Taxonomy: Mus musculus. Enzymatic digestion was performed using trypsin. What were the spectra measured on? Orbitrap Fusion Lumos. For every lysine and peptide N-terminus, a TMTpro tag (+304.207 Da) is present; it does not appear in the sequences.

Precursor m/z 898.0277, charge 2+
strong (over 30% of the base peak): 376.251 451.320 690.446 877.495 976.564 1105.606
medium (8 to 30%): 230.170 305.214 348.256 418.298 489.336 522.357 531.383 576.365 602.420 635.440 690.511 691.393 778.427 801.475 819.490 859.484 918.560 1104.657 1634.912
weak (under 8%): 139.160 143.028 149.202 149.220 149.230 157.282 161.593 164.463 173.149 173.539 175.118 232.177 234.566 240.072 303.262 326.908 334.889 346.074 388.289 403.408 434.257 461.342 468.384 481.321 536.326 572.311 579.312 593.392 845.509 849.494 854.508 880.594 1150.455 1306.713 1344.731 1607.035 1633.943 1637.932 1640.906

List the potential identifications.
AISDSVVEPAAK
Confidence: almost certain, 99%
Runners-up: -

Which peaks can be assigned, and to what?
305.21 [intact tag] | 348.26 [a1] | 376.25 [b1] | 451.32 [y1] | 461.34 [a2] | 489.34 [b2] | 522.36 [y2] | 576.37 [b3] | 593.39 [y3] | 690.45 [y4] | 691.39 [b4] | 778.43 [b5] | 801.48 [y5-H2O] | 819.49 [y5] | 859.48 [b6-H2O] | 877.50 [b6] | 918.56 [y6] | 976.56 [b7] | 1104.66 [y8] | 1105.61 [b8] | 1306.71 [y10] | 1344.73 [b11]

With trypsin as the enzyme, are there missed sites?
None.

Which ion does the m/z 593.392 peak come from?
Ion y3 is the peak at m/z 593.392: the last 3 residues (AAK), charge 1+.

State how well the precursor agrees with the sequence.
With a calculated m/z of 898.0265, the error comes to +1.4 ppm.